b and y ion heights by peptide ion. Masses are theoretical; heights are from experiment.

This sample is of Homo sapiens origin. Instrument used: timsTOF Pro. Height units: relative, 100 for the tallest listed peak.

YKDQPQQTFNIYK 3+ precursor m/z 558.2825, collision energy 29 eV
310.176:54 (y2)
423.260:66 (y3)
444.714:95 (b7²⁺)
535.251:66 (b4)
537.303:44 (y4)
569.798:65 (y9²⁺)
632.304:69 (b5)
684.372:73 (y5)
691.341:41 (y11²⁺)
760.362:57 (b6)
763.867:100 (b12²⁺)
785.419:55 (y6)
913.478:67 (y7)
1138.589:27 (y9)
1250.580:23 (b10)

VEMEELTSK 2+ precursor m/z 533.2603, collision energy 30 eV
234.145:67 (y2)
335.193:100 (y3)
448.277:54 (y4)
706.362:83 (y6)
837.402:72 (y7)
966.445:44 (y8)

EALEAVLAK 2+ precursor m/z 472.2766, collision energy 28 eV
331.234:74 (y3)
430.302:74 (y4)
501.340:100 (y5)
630.382:76 (y6)
743.466:86 (y7)

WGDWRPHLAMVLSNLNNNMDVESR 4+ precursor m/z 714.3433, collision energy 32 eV
391.194:60 (y3)
490.262:33 (y4)
560.278:39 (b9²⁺)
605.289:62 (y5)
625.798:21 (b10²⁺)
675.332:52 (b11²⁺)
701.315:35 (b5)
731.874:83 (b12²⁺)
736.329:39 (y6)
775.390:51 (b13²⁺)
832.412:6 (b14²⁺)
850.372:30 (y7)
935.427:39 (b7)
945.975:20 (b16²⁺)
960.469:32 (y17²⁺)
964.415:26 (y8)
1078.458:100 (y9)
1119.548:7 (b9)
1155.576:25 (y20²⁺)
1183.052:69 (b20²⁺)